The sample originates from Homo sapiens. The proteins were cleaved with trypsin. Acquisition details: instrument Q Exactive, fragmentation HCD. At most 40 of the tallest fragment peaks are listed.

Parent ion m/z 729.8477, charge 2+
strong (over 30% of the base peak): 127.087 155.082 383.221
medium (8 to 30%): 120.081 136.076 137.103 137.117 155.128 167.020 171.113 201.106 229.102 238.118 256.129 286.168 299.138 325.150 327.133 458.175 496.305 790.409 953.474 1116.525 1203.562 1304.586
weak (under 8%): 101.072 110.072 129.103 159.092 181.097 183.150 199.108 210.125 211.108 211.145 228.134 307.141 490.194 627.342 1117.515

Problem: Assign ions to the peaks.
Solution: y(1) +K(+8.01) at 155.128; y(2) +M at 286.168; y(3) +P at 383.221; y(4) +L at 496.305; y(5) +M at 627.342; y(6) +Y at 790.409; y(7) +Y at 953.474; y(9) +SY at 1203.562; b(2) +GP at 155.082; b(3) +T at 256.129; y(1)-H2O at 137.117; b(3)-H2O at 238.118; b(4)-H2O at 325.150; a(2) at 127.087; a(3) at 228.134; int(PT-CO) at 171.113; int(PT-H2O) at 181.097; int(LP-CO) at 183.150; int(PT) at 199.108; int(PM-CO) at 201.106; int(LP) at 211.145; int(PM) at 229.102; int(YY-CO) at 299.138; int(YY) at 327.133; int(YYM) at 458.175; int(YYY) at 490.194; imm Y at 136.076

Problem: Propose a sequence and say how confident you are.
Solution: GPTSYYYMLPMK(+8.01) - 99%

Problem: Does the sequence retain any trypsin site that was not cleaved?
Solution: Zero missed sites.

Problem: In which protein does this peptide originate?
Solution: Large ribosomal subunit protein uL4m (MRPL4, Q9BYD3), residues 157 to 168.

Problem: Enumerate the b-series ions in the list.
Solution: b2 and b3.

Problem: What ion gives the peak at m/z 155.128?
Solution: The signal at m/z 155.128 is annotated y(1): the last residue (K), charge 1+.